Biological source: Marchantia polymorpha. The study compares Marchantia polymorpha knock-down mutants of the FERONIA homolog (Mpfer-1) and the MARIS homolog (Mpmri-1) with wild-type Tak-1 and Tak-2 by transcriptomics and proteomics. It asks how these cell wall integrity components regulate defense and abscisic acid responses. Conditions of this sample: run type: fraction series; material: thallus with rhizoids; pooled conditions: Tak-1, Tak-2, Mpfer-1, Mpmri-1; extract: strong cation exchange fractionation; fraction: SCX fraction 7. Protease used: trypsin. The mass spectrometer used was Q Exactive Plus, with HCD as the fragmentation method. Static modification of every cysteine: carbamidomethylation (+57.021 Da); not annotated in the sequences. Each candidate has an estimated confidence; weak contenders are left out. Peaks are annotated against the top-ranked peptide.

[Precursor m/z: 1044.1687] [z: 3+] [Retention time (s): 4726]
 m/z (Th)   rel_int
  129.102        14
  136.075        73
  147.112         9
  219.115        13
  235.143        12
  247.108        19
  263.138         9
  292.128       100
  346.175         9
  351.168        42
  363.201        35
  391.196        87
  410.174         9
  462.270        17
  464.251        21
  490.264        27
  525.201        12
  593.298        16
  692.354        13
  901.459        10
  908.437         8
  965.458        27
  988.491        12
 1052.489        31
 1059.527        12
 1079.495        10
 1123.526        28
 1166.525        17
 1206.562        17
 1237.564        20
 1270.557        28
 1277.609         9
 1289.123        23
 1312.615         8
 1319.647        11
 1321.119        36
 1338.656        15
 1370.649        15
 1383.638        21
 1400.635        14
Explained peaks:
147.112	y1+ +K
351.168	y3+ +GM(ox)
464.251	y4+ +I
593.298	y5+ +E
908.437	y8+ +SEV
965.458	y9+ +G
1052.489	y10+ +S
1123.526	y11+ +A
1270.557	y12+ +M(ox)
1383.638	y13+ +I
1277.609	y24++
1321.119	y25++ +S
1370.649	y26++ +V
292.128	b3+ +GAY
391.196	b4+ +V
490.264	b5+ +V
129.102	y1-H2O+
901.459	y9-CH4SO+
988.491	y10-CH4SO+
1059.527	y11-CH4SO+
1206.562	y12-CH4SO+
1319.647	y13-CH4SO+
1289.123	y25-CH4SO++
1338.656	y26-CH4SO++
363.201	a4+
462.270	a5+
235.143	YV-CO internal
263.138	YV internal
136.075	Imm-Y
Suggested sequence: GAYVVSDNSSSNKPDLIIM(ox)ASGSEVEIGM(ox)K (very high)
Mods: oxidation on M19 and oxidation on M29; Molecular formula: C131H216N34O50S2; Theoretical neutral mass: 3129.4846 Da; Intensity explained: 84%; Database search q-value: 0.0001; Protein: transketolase (AXG93_3340s1130, A0A176VV86); Residues: 751-780